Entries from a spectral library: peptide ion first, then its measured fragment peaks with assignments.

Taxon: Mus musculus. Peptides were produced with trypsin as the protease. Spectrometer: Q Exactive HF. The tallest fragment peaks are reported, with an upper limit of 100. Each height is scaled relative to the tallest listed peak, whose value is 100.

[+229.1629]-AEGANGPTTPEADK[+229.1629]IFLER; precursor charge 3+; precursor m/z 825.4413
120.081 8 imm F
136.076 9
138.055 5
141.066 2
145.061 4
155.081 14
156.123 4
157.134 4
158.092 6 y1-NH3
159.092 2
171.113 8
173.092 13
173.150 8
175.119 34 y1
176.159 6
181.097 14
185.092 5
185.128 10
186.153 9
187.071 8
188.159 3
195.077 4
199.107 9
199.180 74
201.087 21
212.103 5
213.087 4
225.196 3
226.118 5
227.102 8
227.175 47
230.170 100 tag ion
238.118 8 internal GPT-H2O
240.098 4 internal EGA-H2O
243.134 5
244.092 4
248.180 46
256.129 6 internal GPT
258.108 25 internal EGA
270.108 2
282.145 10
287.134 2 y2-NH3
295.139 4
298.212 9
301.207 4 b1
304.043 5
304.161 5 y2
309.119 4
313.243 5
314.170 2
315.259 5
321.155 5
329.145 9
335.134 8
339.165 2
343.253 5
345.196 4
353.145 6
353.181 4
359.212 2
376.275 24
392.155 2
417.245 6 y3
433.296 6
436.182 8
442.257 2
447.312 5
450.817 7
471.348 4
472.297 2
473.291 2
473.327 6
517.831 34 y6++
564.313 9 y4
587.427 6
610.863 10 y8++
618.417 3 internal K[+229.1629]IF
657.449 4
677.395 5 y5
709.249 2
723.910 40 y10++
770.421 8 internal PEADK[+229.1629]
774.434 6 y11++
774.936 8 y11++ M+1
860.545 2
873.484 12 y13++
876.530 2
879.538 6
883.507 4 internal PEADK[+229.1629]I
901.994 13 y14++
959.511 2
1030.576 2
1034.655 15 y6
1220.719 6 y8
1272.702 2
1291.699 9
1349.755 2 y9
1429.790 3 y10-NH3
1446.812 34 y10
1647.867 7
Probability correct: 90%

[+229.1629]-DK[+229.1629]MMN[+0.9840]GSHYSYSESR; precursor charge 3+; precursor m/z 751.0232
120.081 4
136.076 16 imm Y
155.126 6
158.092 16 y1-NH3
166.050 6
173.150 7
175.119 76 y1
183.077 17
186.153 7
193.586 4
200.103 20
212.508 17
212.515 43
223.108 5
226.118 20
230.170 100 tag ion
248.181 18
254.150 6
257.124 4
258.144 5
262.151 36 y2
282.119 4 internal GSH
301.129 4
309.119 4
313.243 6
325.197 4
326.146 7
326.182 20
327.166 4
331.218 12
337.733 12
343.209 90
345.140 7
345.197 8 b1
376.276 23
380.192 7
398.203 4
403.253 5
409.191 4
417.251 14 b3++
444.899 6
468.774 13
482.772 13 b4++
491.777 22
520.292 4
532.215 5
540.286 58 b5++
587.366 8
587.867 15
598.313 6
603.809 5
612.311 14 b7++
657.839 7
666.844 29
680.841 6 b8++
687.343 4
688.346 5
728.321 21 y6
735.374 4 internal K[+229.1629]MMN[+0.9840]
786.411 5
805.352 4
873.440 14
874.445 16
891.385 18 y7
922.437 6
923.439 7
925.449 5
987.529 16
1015.605 5
1018.607 6
1058.564 20
1172.497 48 y10
1301.688 7
Probability correct: 99%

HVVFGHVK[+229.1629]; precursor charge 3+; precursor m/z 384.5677
120.081 73 imm F
122.071 4
133.061 2
134.076 2
136.076 7
138.066 10
141.102 4
150.066 2
155.070 3
158.093 20
164.118 37
167.093 17
171.149 11
173.150 5
175.119 46
175.156 5
178.061 3
186.153 6
188.160 6
190.097 4
192.113 9
195.088 20
198.631 2
199.144 5
200.623 3
209.140 77 a2
212.680 10
219.149 5
221.129 12
221.160 1
223.134 2
230.170 73 tag ion
231.155 3
237.135 40 b2
246.156 5
248.181 31
249.123 4
255.174 1
263.186 3
273.212 8
287.191 3
291.181 1
294.156 6 internal GHV
305.161 8
306.705 13 y3++
314.160 4
317.697 7
318.192 16 b3-H2O
319.218 1
322.187 4
324.145 3
331.254 4
335.215 6 y4++
336.203 9 b3
339.180 2 b6++
342.156 18 internal FGH
345.197 26
359.249 3 y1-NH3
361.182 3
362.704 1
367.228 3
372.244 8
375.272 5
376.276 100 y1
379.209 6
381.723 5
386.259 4
402.218 4
406.208 2
413.229 10
418.250 14
423.235 29
424.251 5
426.265 2
428.234 3
441.224 12 internal VFGH
446.245 31
447.312 4
475.344 71 y2
483.270 3 b4
498.323 3
509.340 2
512.299 7 a5
521.292 2
537.333 4
538.261 4
539.339 2
540.293 9 b5
565.318 9
592.272 2
593.313 6
609.299 6
610.300 9
610.336 4
611.324 3
612.308 7
612.402 3 y3
669.425 7 y4
816.493 2 y5
840.527 3
Probability correct: 99%

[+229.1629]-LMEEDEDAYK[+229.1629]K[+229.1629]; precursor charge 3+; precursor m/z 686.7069
120.081 2
136.076 13 imm Y
155.126 2
156.123 4
157.133 3
158.130 2
159.092 5
173.150 5
175.119 2
175.156 4
186.153 6
188.160 6
194.129 2
212.103 2
229.167 4
230.170 100 tag ion
233.129 26
248.181 11
261.123 12
278.113 2
301.207 3
313.244 3
315.259 11 a1
343.254 17 b1
352.252 3
356.108 2
367.271 2 y2++
372.245 3
375.166 5
376.276 25 y1
433.297 2
446.300 1 a2
456.760 2
474.295 6 b2
477.324 8
484.321 19 y4++
528.335 2
541.834 2 y5++
548.255 4
555.254 5
556.365 4
575.343 2 a3
577.410 2
578.418 2
584.247 8
603.338 9 b3
606.355 6 y6++
617.383 5
633.413 4
663.869 1 y7++
669.450 1
710.682 2
732.380 4 b4
733.534 2 y2
738.474 2
740.474 2
755.389 2
756.387 4
756.482 2
758.394 3
776.301 2
809.508 2
810.511 4
811.511 5
812.517 5
816.331 3
833.418 1
833.917 2
841.928 2 b10++
842.430 2 b10++ M+1
847.407 13 b5
850.380 3
850.923 2
858.431 5 y10++
888.535 2
890.345 1
890.530 3
899.451 2
912.512 4
913.383 2
926.537 2
942.990 2
950.494 2
950.993 5
951.449 3
951.996 6
976.452 2 b6
1054.577 2
1055.578 2
1073.522 1
1091.477 14 b7
1124.591 1
1145.501 4
1150.459 1
1162.515 4 b8
1325.576 2 b9
1560.739 1
1745.854 2
1747.869 2
1749.868 2
Probability correct: 99%